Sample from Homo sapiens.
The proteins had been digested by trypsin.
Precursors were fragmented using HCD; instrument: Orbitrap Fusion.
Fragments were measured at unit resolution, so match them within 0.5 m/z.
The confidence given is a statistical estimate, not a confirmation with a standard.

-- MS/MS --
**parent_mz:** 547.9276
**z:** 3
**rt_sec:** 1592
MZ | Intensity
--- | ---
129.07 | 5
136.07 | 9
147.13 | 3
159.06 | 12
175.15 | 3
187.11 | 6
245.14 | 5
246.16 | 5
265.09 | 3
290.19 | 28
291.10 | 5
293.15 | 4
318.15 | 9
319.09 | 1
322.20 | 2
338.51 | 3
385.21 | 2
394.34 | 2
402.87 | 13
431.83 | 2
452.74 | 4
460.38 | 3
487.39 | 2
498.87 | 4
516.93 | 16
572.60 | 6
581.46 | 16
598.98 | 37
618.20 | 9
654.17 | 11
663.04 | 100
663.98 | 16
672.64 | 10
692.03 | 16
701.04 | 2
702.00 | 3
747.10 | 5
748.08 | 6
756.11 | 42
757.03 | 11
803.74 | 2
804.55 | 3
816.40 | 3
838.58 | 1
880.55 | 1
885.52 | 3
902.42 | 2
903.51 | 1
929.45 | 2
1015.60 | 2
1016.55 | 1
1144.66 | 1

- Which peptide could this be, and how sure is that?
  1) MWYELDEESRRK (confident)

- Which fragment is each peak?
  129.07 (y(1)-H2O), 136.07 (Y immonium), 147.13 (y(1)), 159.06 (W immonium), 290.19 (a(2)), 318.15 (b(2)), 402.87 (y(6)++), 460.38 (y(7)++), 516.93 (y(8)++), 581.46 (y(9)++), 654.17 (y(10)-H2O++ or y(10)-NH3++), 663.04 (y(10)++), 747.10 (y(11)-H2O++), 756.11 (y(11)++), 804.55 (y(6))

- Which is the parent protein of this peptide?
  DNA-directed RNA polymerase I subunit RPA1 (POLR1A, O95602), residues 1123 to 1134.